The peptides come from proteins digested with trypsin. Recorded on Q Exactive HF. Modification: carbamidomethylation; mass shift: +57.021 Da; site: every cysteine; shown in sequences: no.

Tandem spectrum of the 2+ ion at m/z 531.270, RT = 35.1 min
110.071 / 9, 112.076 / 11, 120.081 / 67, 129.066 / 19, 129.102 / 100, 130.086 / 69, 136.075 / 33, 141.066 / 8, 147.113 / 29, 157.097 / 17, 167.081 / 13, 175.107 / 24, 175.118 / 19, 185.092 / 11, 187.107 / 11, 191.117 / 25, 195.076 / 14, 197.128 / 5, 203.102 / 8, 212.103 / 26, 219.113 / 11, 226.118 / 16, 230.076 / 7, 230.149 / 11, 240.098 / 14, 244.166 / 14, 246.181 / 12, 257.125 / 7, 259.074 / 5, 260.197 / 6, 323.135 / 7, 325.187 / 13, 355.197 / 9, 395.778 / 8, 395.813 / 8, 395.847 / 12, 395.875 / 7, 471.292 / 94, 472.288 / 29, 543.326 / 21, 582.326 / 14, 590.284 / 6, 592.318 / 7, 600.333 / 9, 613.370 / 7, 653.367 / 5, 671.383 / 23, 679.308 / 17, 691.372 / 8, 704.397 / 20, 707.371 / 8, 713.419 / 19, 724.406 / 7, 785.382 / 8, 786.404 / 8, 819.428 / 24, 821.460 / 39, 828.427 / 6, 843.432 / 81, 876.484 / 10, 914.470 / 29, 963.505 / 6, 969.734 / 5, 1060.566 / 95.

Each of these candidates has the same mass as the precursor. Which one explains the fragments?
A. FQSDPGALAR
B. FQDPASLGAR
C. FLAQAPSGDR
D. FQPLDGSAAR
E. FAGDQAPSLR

The answer is E, FAGDQAPSLR.

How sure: 99%
Peak identities:
175.118	y1
472.288	y4
543.326	y5
671.383	y6
786.404	y7
843.432	y8
914.470	y9
219.113	b2
653.367	y6-H2O
191.117	a2
120.081	imm F
Likely interfering peptide: TTSDKPSYLEPNIK, 3+, precursor 531.61. Ions: y1 147.113, b2 203.102, y2 260.197, y4 471.292, y5 600.333, y6 713.419, y7 876.484, y9 1060.566